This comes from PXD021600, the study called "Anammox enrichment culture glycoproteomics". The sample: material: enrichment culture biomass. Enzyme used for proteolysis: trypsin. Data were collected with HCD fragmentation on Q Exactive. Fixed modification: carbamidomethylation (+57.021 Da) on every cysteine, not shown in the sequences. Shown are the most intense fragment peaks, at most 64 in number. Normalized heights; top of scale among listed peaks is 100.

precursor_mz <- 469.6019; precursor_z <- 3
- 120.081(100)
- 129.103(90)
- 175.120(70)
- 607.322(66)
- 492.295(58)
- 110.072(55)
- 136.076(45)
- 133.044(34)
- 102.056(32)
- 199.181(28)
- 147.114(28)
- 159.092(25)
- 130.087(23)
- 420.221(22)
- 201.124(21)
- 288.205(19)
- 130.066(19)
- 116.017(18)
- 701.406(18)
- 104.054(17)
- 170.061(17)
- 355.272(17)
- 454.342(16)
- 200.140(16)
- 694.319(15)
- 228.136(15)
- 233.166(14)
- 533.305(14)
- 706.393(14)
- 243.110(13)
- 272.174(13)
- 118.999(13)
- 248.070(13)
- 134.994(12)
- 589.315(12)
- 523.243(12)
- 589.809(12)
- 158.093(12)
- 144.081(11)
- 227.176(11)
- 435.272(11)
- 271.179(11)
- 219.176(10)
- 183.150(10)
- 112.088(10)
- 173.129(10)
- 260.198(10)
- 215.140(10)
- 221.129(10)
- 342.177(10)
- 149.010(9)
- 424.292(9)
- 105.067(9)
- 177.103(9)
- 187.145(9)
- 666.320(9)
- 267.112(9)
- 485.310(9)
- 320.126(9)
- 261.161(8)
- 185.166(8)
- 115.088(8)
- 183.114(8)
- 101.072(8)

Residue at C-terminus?
Arginine (R)

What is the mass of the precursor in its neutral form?
Neutral mass: 1405.784 Da; formula: (m/z − 1.00728) × 3.

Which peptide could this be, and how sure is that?
KLIVSCVDGFLR, 99%

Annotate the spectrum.
112.088	imm R-NH3
120.081	imm F
133.044	imm C(cam)
158.093	y1-NH3
175.120	y1
271.179	y2-NH3
288.205	y2
320.126	internal DGF
355.272	b3
435.272	y3
454.342	b4
492.295	y4
589.315	y5-H2O
607.322	y5
701.406	b6
706.393	y6

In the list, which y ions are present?
y1, y2, y3, y4, y5 and y6.

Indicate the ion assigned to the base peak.
The annotation at m/z 120.081 is imm F, which stands for the immonium ion of phenylalanine.

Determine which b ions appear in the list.
b3, b4 and b6.

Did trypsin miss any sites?
Missed after K1; count 1.